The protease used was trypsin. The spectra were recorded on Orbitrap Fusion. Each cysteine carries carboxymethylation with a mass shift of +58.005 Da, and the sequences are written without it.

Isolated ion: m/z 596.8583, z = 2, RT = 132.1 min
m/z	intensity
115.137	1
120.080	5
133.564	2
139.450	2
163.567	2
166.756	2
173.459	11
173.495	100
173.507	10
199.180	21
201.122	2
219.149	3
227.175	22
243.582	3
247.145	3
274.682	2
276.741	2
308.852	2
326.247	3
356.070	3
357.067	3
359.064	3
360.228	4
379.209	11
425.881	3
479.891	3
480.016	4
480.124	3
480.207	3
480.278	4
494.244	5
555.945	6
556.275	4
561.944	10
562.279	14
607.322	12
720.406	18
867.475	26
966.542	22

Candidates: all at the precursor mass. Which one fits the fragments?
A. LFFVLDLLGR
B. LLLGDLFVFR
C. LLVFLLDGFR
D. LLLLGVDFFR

Choice C (LLVFLLDGFR). Matches (b and y ions) = 0 for A, 2 for B, 8 for C and 2 for D.

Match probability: 99%
Peak annotations: 120.08 = Imm-F; 199.18 = a2; 219.15 = internal VF-CO; 227.18 = b2; 247.15 = internal VF; 326.25 = b3; 360.23 = internal LVF; 379.21 = y3; 494.24 = y4; 607.32 = y5; 720.41 = y6; 867.48 = y7; 966.54 = y8